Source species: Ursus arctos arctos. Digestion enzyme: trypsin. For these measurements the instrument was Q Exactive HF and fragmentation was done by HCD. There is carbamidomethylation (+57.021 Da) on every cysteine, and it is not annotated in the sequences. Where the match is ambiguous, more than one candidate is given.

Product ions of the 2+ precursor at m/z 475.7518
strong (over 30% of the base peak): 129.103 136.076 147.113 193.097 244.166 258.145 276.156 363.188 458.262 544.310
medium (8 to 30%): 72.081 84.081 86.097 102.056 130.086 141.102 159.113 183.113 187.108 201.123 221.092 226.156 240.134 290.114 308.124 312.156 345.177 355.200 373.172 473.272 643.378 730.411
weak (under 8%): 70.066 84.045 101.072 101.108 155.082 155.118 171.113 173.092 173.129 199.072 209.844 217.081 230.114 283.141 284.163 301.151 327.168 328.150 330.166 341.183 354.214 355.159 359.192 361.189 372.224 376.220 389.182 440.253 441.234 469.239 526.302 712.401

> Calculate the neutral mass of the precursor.
Mass (neutral) 949.489 Da, computed as (m/z − 1.00728) × 2.

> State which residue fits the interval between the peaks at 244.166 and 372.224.
Spacing 128.058 -> glutamine (Q), residue mass 128.059.

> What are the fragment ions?
y1 +K: 147.113
y2 +P: 244.166
y3 +Q: 372.224
y4 +T: 473.272
y5 +A: 544.310
y6 +V: 643.378
y7 +S: 730.411
b2 +GY: 221.092
b3 +S: 308.124
y1-H2O: 129.103
y1-NH3: 130.086
y2-H2O: 226.156
y3-H2O: 354.214
y3-NH3: 355.200
y5-H2O: 526.302
y7-H2O: 712.401
b3-H2O: 290.114
b4-H2O: 389.182
a2: 193.097
internal AT-H2O: 155.082
internal SV-CO: 159.113
internal VA: 171.113
internal AT: 173.092
internal SV: 187.108
internal TQ: 230.114
internal SVA-H2O: 240.134
internal SVA: 258.145
internal ATQ-H2O: 283.141
internal ATQ: 301.151
internal TQP: 327.168
internal SVAT: 359.192
immonium P: 70.066
immonium V: 72.081
immonium Q-NH3: 84.045
immonium K-NH3: 84.081
immonium Q: 101.072
immonium K: 101.108
immonium Y: 136.076

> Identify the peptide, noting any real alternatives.
* GYSVATQPK, probability 99%

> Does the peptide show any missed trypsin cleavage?
Missed cleavages: none.